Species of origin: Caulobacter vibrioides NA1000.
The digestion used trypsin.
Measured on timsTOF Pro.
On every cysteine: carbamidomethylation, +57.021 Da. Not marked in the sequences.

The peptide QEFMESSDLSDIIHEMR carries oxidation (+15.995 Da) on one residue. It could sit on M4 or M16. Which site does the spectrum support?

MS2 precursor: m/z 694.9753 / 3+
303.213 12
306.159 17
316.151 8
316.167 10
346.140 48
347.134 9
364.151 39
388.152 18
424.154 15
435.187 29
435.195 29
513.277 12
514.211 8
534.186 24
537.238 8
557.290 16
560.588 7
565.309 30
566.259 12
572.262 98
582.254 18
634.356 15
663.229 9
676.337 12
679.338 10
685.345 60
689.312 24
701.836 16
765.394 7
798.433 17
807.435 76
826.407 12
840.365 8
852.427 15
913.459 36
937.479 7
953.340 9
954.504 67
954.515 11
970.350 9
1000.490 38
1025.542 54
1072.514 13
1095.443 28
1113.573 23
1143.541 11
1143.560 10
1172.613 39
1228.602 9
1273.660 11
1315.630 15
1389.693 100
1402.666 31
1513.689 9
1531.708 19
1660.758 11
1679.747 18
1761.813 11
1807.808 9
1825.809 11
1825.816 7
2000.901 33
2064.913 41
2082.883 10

The assignment to M4 agrees with y4 at 572.262, y5 at 685.345 and y8 at 1000.490, while the assignment to M16 does not. With the modification at M4, the peptide reads QEFM[Oxidation]ESSDLSDIIHEMR.

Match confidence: confident, 99%
Fragment annotation: {"306.159": "y2", "316.151": "internal SDL", "388.152": "b3-NH3", "424.154": "internal EFM[Oxidation]", "557.290": "y9++", "572.262": "y4", "685.345": "y5", "701.836": "y12++", "798.433": "y6", "913.459": "y7", "970.350": "b8", "1000.490": "y8", "1113.573": "y9", "1228.602": "y10", "1315.630": "y11", "1402.666": "y12", "1513.689": "y13-H2O", "1531.708": "y13", "1761.813": "y15-CH4SO", "1807.808": "y15-H2O", "1825.809": "y15"}
Likely also present: DTFAFIEFDRK, 2+, precursor 694.85. Ions: y2 303.213, b3 364.151, b4 435.187, y4 565.309, b5 582.254, y6 807.435, y7 954.504, y8 1025.542, y9 1172.613, y10 1273.660